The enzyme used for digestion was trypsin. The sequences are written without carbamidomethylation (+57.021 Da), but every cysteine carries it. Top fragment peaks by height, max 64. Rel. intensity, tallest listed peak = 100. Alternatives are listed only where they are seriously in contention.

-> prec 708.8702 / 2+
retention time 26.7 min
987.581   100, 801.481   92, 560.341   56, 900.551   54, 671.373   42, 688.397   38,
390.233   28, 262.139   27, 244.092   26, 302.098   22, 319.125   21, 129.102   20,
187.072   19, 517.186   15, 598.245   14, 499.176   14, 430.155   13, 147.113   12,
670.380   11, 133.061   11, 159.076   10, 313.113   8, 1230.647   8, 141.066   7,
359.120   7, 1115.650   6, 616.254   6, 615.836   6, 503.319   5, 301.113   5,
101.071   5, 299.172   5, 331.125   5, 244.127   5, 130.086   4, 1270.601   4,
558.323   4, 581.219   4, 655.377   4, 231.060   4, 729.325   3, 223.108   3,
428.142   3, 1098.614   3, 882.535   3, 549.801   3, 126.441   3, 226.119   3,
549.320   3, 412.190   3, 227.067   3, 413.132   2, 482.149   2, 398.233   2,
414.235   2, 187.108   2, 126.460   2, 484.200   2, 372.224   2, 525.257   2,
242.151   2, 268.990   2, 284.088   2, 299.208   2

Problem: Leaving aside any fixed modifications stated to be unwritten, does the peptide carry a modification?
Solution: No modification to report.

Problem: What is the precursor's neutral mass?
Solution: With 1.00728 as the proton mass, (m/z − 1.00728) × 2 = 1415.726 Da.

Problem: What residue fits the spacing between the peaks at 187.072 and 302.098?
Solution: The observed gap, 115.026, agrees with the residue mass of aspartate (D), 115.027.

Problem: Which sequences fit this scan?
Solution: ADDQSVIQGLKDK, near certain

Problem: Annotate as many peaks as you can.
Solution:
- 101.071: Q immonium
- 129.102: y1-H2O
- 130.086: y1-NH3
- 147.113: y1
- 159.076: a2
- 187.072: b2
- 187.108: int SV
- 231.060: int DD
- 242.151: int IQ
- 244.092: int DQ
- 244.127: y2-H2O
- 262.139: y2
- 284.088: b3-H2O
- 299.172: int IQG
- 299.208: int GLK
- 302.098: b3
- 313.113: int DQS-H2O
- 331.125: int DQS
- 359.120: int DDQ
- 372.224: y3-H2O
- 390.233: y3
- 413.132: b4-NH3
- 414.235: int GLKD
- 430.155: b4
- 499.176: b5-H2O
- 503.319: y4
- 517.186: b5
- 549.320: y10-H2O^2
- 558.323: y10^2
- 560.341: y5
- 598.245: b6-H2O
- 615.836: y11^2
- 616.254: b6
- 670.380: y6-H2O
- 671.373: y6-NH3
- 688.397: y6
- 801.481: y7
- 882.535: y8-H2O
- 900.551: y8
- 987.581: y9
- 1098.614: y10-NH3
- 1115.650: y10